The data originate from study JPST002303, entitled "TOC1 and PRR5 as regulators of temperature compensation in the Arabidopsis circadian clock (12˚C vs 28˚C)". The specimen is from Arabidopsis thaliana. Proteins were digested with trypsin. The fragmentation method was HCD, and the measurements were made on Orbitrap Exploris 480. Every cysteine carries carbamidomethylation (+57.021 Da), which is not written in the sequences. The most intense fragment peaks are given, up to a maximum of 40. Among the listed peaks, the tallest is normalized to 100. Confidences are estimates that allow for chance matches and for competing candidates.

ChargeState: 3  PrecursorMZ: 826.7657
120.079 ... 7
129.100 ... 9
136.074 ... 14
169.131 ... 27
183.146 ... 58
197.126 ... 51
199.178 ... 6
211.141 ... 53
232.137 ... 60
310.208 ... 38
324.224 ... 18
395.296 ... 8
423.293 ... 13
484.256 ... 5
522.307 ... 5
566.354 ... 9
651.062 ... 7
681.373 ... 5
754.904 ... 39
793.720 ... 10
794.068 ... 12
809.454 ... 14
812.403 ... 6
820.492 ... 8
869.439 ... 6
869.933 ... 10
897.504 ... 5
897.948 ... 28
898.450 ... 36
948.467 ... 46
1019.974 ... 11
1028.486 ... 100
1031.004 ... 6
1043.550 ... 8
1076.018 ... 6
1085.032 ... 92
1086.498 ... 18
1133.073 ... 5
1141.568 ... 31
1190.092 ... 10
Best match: VPIICTGNDFSTLYAPLIRDGR (confidence 90%)
Elemental formula: C110H176N30O33S
Calculated mass: 2477.2737 Da
Precursor error: +0.6 ppm
Intensity explained: 87%
Bonds covered: 10 of 21
Fragment assignments: {"imm F": 120.079, "imm Y": 136.074, "a_2": 169.131, "int PI-CO": 183.146, "b_2": 197.126, "int PI": 211.141, "y_2": 232.137, "b_3": 310.208, "int PII": 324.224, "a_4": 395.296, "b_4": 423.293, "y_12^2": 681.373, "y_13^2": 754.904, "y_7-NH3": 809.454, "y_15^2": 869.439, "y_16^2": 897.948, "y_16^2 13C": 898.450, "y_17^2": 948.467, "y_18-NH3^2": 1019.974, "y_18^2": 1028.486, "y_9-NH3": 1043.550, "y_19-H2O^2": 1076.018, "y_19^2": 1085.032, "y_20^2": 1141.568, "y_21^2": 1190.092}